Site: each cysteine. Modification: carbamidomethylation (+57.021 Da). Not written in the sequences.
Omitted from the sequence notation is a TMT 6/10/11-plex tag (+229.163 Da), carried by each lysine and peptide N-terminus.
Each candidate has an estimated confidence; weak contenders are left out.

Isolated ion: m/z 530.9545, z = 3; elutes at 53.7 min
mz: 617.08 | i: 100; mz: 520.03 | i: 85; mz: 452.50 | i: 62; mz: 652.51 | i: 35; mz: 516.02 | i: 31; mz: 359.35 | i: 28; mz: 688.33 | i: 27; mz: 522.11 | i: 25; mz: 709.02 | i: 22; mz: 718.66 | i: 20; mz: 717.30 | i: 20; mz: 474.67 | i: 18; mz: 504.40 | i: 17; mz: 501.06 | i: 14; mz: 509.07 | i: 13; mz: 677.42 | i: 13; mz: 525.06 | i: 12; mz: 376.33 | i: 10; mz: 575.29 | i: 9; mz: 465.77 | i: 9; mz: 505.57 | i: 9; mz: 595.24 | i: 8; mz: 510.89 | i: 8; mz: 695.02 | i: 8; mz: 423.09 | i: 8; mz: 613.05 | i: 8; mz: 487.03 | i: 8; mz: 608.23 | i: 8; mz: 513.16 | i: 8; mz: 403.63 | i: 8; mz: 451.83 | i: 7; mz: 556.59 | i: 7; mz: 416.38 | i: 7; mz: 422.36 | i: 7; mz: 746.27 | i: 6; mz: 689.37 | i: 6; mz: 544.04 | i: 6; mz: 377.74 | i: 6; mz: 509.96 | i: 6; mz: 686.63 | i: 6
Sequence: ICREDLTDAIR, probability 99%
Chemical formula: C63[13C]4H116N19[15N]O22S | Calculated monoisotopic mass: 1589.8398 Da | Precursor mass error: +1.2 ppm | Cleavages seen: 5 of 10 | Order not shown by the fragments: I1-D5, T7-D8
What each peak is:
359.35 y3
452.50 b5(2+)
509.07 b6(2+)
525.06 parent-H2O(3+)
575.29 y5
617.08 b8(2+)
652.51 b9(2+)
688.33 y6
689.37 y6 M+1
709.02 b10(2+)

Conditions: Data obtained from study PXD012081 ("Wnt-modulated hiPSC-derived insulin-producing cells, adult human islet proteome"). Sample origin: Homo sapiens. Sample details: run type: fraction series; material: hiPSC-derived pancreatic endocrine cells and adult pancreatic islets (mixed in TMT pool); extract: basic pH reversed-phase peptide fraction. The sample was digested using trypsin. Data were collected with CID fragmentation on Orbitrap Fusion. Fragment m/z values are accurate only to about 0.5.